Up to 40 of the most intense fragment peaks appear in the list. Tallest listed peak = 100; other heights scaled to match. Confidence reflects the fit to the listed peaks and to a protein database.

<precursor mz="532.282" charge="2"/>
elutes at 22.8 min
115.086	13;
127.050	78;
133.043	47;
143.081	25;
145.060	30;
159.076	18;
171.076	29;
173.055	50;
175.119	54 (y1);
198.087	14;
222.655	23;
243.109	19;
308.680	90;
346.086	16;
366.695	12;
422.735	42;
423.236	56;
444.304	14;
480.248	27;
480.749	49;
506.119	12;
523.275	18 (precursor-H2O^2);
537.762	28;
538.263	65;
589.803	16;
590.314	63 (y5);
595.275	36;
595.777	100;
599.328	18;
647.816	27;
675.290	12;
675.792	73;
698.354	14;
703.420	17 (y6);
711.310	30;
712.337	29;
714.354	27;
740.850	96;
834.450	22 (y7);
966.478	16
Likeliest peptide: QTMLTQSVR
Reliability: 0.90
Mods: none
Explained intensity: 12%
Cleavages seen: 4 of 8
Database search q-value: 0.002
Observed mass: 1062.549 Da
Residues the ladder does not order: Q1-T2, T5-V8

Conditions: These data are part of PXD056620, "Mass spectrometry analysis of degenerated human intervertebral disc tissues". The sample originates from Homo sapiens. Recorded for this sample: material: intervertebral disc; clinical group: degenerative disc disease. Protein digestion was performed with trypsin. Fragmentation: HCD; instrument: Q Exactive HF.